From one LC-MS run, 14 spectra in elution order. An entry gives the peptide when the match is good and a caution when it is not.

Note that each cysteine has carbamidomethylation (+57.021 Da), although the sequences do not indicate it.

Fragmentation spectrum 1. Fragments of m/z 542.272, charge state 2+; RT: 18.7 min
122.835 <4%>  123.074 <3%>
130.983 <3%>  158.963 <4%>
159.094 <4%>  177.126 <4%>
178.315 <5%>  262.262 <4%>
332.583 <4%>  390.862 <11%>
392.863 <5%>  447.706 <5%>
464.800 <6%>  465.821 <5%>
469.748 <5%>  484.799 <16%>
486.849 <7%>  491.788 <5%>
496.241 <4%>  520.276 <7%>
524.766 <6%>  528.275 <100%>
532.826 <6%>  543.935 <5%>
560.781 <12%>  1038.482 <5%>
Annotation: no ion series assigned
Peptide: no confident match

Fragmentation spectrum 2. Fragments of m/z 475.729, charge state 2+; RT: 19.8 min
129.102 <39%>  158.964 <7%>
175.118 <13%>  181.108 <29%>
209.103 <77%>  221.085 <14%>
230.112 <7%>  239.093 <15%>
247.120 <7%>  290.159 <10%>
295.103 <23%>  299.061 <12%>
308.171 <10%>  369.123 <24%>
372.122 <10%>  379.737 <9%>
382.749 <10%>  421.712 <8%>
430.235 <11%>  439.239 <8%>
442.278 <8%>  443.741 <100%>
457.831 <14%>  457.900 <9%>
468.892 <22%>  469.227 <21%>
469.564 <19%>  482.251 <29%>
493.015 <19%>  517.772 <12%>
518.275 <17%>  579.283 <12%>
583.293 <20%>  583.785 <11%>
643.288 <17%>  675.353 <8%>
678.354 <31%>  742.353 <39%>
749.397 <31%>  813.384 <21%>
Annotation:
175.12,y1
181.11,a2
209.10,b2
290.16,b3-H2O
308.17,b3
579.28,y5-CH4SO
643.29,y5
678.35,y6-CH4SO
742.35,y6
749.40,y7-CH4SO
813.38,y7
Peptide: HAVGTM[Oxidation]YR 99%
Chemical formula: C40H63N13O12S
Protein's organism: Homo sapiens

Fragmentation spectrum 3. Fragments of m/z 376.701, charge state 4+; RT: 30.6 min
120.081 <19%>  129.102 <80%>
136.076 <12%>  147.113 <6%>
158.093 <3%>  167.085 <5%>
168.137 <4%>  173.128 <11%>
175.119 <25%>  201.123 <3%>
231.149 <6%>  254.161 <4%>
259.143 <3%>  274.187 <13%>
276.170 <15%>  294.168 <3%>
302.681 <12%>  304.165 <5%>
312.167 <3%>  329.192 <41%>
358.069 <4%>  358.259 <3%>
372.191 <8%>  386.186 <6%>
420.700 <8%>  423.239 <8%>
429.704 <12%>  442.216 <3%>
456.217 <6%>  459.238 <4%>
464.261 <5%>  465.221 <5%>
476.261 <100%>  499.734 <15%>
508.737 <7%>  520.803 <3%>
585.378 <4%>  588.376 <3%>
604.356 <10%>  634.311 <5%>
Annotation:
120.08,b2-NH3 2+
158.09,y1-NH3
175.12,y1
274.19,y2
386.19,b6 2+
420.70,b7-H2O 2+
429.70,b7 2+
456.22,b8-H2O 2+
465.22,b8 2+
499.73,b9-H2O 2+
508.74,b9 2+
634.31,b5
Peptide: VRFACHSASLTVR 99%
Chemical formula: C64H106N22O18S
Protein's organism: Homo sapiens

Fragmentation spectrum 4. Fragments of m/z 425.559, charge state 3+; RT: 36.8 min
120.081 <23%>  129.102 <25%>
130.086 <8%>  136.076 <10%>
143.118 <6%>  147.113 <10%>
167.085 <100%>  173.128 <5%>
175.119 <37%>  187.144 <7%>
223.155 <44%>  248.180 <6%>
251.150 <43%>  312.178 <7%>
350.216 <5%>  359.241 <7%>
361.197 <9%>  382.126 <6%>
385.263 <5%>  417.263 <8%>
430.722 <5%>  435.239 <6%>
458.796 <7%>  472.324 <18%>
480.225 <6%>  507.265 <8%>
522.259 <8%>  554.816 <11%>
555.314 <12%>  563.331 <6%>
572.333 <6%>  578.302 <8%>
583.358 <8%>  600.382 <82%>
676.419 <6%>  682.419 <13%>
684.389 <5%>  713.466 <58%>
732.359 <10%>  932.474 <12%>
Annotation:
120.08,Imm-F
175.12,y1
187.14,a2
312.18,y2
522.26,y8-NH3 2+
572.33,y4
732.36,y5
932.47,y7
Peptide: ITQSLCFIHR 99%
Chemical formula: C56H91N17O15S
Protein's organism: Homo sapiens

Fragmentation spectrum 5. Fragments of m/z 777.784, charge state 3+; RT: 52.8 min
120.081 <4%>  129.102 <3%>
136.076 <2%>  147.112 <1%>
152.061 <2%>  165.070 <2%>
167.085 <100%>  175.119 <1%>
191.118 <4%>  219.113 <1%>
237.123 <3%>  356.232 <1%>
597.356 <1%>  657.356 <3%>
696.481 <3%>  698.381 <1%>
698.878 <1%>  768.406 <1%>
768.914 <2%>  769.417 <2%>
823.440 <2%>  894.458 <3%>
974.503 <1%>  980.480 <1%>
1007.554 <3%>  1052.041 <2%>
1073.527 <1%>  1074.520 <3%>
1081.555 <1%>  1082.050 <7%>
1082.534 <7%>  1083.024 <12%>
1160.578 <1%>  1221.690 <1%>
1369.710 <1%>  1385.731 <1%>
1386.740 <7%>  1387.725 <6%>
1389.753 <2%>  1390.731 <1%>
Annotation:
120.08,Imm-F
129.10,y1-H2O
147.11,y1
597.36,b11-H2O 2+
696.48,b6
823.44,y7
894.46,y8
1007.55,y9
1221.69,y11
Peptide: RLVTLISQQATLLASNEAFKK 90%
Chemical formula: C104H179N29O31
Protein's organism: Homo sapiens

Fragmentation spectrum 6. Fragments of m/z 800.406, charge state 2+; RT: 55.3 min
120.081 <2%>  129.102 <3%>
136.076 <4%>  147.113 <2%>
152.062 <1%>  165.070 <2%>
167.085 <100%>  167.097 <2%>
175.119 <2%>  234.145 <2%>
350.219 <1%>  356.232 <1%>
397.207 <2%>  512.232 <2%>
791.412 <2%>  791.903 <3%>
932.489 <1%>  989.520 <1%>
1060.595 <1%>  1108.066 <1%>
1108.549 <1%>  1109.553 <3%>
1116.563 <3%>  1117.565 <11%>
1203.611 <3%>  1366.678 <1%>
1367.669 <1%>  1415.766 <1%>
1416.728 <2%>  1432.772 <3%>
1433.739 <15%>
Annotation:
120.08,Imm-F
129.10,y1-H2O
136.08,Imm-Y
147.11,y1
234.15,y2
397.21,y3
791.41,parent-H2O 2+
791.90,parent-NH3 2+
1116.56,b10
1203.61,b11
1366.68,b12
Peptide: FAKAIADDQRSYSK 80%; else HRVQFGMYALYSK 10%

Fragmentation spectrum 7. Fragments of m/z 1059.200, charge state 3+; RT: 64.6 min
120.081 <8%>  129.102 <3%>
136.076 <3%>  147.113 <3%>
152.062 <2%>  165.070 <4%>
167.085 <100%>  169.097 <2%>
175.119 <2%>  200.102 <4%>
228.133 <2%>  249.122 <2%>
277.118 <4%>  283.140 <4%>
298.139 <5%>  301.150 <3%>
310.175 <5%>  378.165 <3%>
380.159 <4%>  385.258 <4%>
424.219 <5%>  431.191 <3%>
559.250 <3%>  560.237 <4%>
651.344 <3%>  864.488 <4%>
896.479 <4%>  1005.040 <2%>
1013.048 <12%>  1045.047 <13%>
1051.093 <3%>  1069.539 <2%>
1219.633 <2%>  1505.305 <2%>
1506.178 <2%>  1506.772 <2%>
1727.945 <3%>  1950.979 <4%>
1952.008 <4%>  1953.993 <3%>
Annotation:
120.08,Imm-F
129.10,y1-H2O
136.08,Imm-Y
147.11,y1
200.10,b2
283.14,b3-H2O
298.14,internal PAE
301.15,b3
310.18,y2
378.17,internal TFE
424.22,y3
431.19,b4-NH3
559.25,b5-H2O
560.24,b5-NH3
651.34,y5
896.48,y16 2+
1013.05,y19-CH4SO 2+
1045.05,y19 2+
1727.95,y16-CH4SO
Peptide: QATFEYSFIPAEPM[Oxidation]GGRPFGLVINLNYK 90%
Chemical formula: C148H219N35O41S
Protein's organism: Homo sapiens

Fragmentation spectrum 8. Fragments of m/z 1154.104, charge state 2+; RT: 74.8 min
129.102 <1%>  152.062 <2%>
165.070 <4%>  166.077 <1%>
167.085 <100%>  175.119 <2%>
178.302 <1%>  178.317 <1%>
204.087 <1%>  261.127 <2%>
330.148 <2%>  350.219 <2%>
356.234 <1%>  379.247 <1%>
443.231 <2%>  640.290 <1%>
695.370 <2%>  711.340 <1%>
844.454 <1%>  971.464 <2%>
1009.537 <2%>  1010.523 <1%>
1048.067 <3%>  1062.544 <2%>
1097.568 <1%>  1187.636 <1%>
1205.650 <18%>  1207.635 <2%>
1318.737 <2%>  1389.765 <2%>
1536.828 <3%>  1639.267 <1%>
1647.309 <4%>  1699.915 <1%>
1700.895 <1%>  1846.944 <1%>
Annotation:
129.10,y1-H2O
261.13,b2
330.15,b3-H2O
443.23,b4-H2O
695.37,y7
971.46,b8-H2O
1009.54,y11
1187.64,y13-H2O
1205.65,y13
1318.74,y14
1389.77,y15
1536.83,y16
1699.92,y17
1846.94,y18
Peptide: M[Oxidation]LSIFYFAIPVGSGLGYIAGSK 90%
Chemical formula: C110H167N23O29S
Protein's organism: Homo sapiens

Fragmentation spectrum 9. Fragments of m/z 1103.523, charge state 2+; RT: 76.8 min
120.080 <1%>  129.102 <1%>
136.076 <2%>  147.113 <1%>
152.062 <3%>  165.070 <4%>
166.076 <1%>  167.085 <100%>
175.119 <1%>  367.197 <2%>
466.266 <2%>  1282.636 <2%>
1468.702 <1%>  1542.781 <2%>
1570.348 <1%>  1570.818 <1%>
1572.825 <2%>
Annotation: no ion series assigned
Peptide: no peptide assigned

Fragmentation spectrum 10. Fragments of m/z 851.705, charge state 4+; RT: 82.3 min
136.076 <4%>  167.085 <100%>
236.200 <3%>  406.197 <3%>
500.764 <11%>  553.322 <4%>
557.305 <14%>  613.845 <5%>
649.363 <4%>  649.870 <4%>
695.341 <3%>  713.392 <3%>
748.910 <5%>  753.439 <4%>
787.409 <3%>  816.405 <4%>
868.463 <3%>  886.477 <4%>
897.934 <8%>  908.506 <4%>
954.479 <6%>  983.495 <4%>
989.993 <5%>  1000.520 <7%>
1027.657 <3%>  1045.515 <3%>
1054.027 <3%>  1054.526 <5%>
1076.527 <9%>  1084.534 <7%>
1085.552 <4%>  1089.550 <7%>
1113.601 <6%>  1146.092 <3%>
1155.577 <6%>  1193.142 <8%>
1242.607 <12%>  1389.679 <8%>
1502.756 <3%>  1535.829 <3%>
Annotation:
136.08,Imm-Y
406.20,internal LYE
500.76,b9 2+
553.32,y4
557.31,b10 2+
613.85,b11 2+
649.36,b12 2+
649.87,b12 2+ iso1
695.34,y12 2+
713.39,b13 2+
748.91,b14 2+
753.44,y6
787.41,b7
816.41,y14 2+
868.46,y7
886.48,b8
897.93,y15 2+
954.48,y16 2+
983.50,y8
989.99,y17 2+
1000.52,b9
1045.52,y18-NH3 2+
1054.03,y18 2+
1054.53,y18 2+ iso1
1084.53,y9
1089.55,y19 2+
1113.60,b10
1146.09,y20 2+
1155.58,y10
1242.61,y11
1389.68,y12
1502.76,y13
Peptide: KTSHSFVVNILAQALYELFSATDDSLHQLR 90%
Chemical formula: C153H239N41O47
Protein's organism: Homo sapiens

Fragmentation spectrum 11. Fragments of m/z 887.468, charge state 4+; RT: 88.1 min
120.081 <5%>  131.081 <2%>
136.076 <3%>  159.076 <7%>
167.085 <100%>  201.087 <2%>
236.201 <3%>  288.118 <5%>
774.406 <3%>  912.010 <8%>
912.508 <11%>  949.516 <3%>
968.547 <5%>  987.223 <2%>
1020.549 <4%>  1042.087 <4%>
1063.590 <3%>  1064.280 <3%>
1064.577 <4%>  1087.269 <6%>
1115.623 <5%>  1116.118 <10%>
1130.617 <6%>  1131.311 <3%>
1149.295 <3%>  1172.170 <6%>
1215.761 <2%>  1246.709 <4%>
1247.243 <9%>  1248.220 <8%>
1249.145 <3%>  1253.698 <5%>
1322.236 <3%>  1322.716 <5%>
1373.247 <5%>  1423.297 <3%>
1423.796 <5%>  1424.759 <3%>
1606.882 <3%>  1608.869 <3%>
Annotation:
120.08,Imm-F
131.08,a2
136.08,Imm-Y
159.08,b2
288.12,b3
774.41,y5
912.01,y14 2+
912.51,y14 2+ iso1
968.55,y15 2+
1020.55,y24 3+
1042.09,y16 2+
1063.59,y25 3+
1087.27,y26 3+
1115.62,y17 2+
1116.12,y17 2+ iso1
1149.30,y28 3+
1172.17,y18 2+
1253.70,y19 2+
1322.24,y20 2+
1423.30,y22 2+
1423.80,y22 2+ iso1
Peptide: TGEAETITTHYLFFLGLYRALYLVNWIWR 99%
Chemical formula: C172H248N40O42
Protein's organism: Homo sapiens

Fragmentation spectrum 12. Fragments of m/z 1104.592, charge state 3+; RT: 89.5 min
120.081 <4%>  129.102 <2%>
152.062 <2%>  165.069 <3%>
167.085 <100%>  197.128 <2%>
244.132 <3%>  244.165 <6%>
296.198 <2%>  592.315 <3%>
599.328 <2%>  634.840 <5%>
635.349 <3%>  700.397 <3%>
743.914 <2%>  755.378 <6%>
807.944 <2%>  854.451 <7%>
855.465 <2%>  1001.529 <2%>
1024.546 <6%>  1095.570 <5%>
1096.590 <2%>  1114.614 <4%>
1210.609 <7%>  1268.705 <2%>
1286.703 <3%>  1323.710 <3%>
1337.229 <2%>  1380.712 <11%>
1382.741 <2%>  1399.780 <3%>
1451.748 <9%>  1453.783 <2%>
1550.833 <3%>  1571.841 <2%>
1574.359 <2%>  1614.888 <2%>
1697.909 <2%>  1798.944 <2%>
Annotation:
120.08,Imm-F
129.10,y1-H2O
244.17,y2
592.32,y5
599.33,b12-H2O 2+
634.84,b13-H2O 2+
700.40,b14 2+
743.91,b15 2+
755.38,b8
807.94,b17 2+
854.45,b9
1001.53,b10
1024.55,y9
1095.57,y10
1096.59,b11-H2O
1114.61,b11
1210.61,y11
1268.71,b13-H2O
1286.70,b13
1323.71,y12
1380.71,y13
1399.78,b14
1451.75,y14
1550.83,y15
1574.36,y32-NH3 2+
1614.89,b17
1697.91,y16
Peptide: FAHGTAGLVFLTALSGAFVAGLDAGLVYNSFPK 90%
Chemical formula: C157H235N37O42
Protein's organism: Homo sapiens

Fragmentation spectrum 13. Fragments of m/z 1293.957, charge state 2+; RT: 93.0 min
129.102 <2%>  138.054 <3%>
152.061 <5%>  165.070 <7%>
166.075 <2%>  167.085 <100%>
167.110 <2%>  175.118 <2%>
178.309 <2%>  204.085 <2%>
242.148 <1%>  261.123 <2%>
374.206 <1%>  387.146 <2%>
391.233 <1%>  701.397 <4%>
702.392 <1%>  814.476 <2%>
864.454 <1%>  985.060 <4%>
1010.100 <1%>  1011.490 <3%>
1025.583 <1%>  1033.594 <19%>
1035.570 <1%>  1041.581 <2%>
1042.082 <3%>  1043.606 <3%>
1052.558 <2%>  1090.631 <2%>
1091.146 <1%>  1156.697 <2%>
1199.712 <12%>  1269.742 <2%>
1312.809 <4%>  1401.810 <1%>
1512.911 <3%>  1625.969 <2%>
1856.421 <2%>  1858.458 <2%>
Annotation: no ion series assigned
Peptide: unidentified

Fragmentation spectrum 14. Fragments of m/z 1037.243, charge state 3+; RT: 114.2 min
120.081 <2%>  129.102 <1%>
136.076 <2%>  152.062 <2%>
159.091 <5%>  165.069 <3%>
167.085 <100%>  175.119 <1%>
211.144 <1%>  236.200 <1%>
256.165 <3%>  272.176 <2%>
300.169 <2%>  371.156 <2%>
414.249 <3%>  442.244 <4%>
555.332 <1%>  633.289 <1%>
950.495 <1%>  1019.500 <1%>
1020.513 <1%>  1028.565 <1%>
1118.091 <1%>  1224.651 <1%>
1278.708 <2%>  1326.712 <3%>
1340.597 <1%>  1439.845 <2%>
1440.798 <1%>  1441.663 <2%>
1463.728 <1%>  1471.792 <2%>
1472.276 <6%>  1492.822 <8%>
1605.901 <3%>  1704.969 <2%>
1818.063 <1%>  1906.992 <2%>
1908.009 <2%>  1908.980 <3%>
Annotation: no ion series assigned
Peptide: not identified

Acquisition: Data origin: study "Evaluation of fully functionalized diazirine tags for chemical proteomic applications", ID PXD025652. The specimen is from Homo sapiens. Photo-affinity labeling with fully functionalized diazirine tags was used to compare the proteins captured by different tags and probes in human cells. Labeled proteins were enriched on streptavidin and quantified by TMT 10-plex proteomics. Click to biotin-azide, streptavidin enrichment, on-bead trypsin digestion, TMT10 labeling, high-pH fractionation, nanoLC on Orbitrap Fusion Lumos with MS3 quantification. Peptides were produced with trypsin as the protease. Spectra were recorded on Orbitrap Fusion Lumos using HCD fragmentation.